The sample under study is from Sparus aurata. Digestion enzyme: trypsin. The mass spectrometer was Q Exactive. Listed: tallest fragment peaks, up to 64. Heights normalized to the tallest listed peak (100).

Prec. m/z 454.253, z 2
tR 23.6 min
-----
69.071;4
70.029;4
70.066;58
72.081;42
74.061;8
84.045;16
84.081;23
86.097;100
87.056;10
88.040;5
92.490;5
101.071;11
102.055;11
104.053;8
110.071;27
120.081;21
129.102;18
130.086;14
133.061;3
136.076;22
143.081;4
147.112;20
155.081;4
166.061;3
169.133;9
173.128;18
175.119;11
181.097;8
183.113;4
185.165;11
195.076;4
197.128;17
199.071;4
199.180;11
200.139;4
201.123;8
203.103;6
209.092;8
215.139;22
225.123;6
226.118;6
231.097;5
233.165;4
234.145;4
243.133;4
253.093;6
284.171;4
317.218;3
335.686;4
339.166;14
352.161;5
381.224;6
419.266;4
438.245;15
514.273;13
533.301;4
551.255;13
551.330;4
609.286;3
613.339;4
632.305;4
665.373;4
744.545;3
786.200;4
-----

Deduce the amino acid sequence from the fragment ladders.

Converting the precursor at m/z 454.253 (2+) to neutral mass gives 906.491 Da.

y-ion series, C-terminus onward, starting at 19.018 (water plus a proton):
y1 147.112: +128.094 = K
y2 284.171: +137.059 = H
y3 381.224: +97.053 = P
y4 438.245: +57.021 = G
y5 551.330: +113.085 = L/I
y6 665.373: +114.043 = N
Gap from the last y ion to MH+: 242.13 = a gap that fits E + L/I, or K + N (order open)

What the steps support is [gap 242.13]NLGPHK; they leave the rest open. Mass does not tell L from I, so L stands for either.

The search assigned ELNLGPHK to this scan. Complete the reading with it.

EL weighs 242.127, for the gap of 242.13.
Total: 906.492 Da calculated, 906.491 Da from the precursor.

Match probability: 0.99
Assignments:
147.112,y1 +K
284.171,y2 +H
381.224,y3 +P
438.245,y4 +G
551.330,y5 +L
665.373,y6 +N
243.133,b2 +EL
129.102,y1-H2O
130.086,y1-NH3
225.123,b2-H2O
339.166,b3-H2O
102.055,a1
215.139,a2
155.081,int(GP)
70.066,immonium P
84.045,immonium E-H2O
84.081,immonium K-NH3
86.097,immonium L/I
87.056,immonium N
110.071,immonium H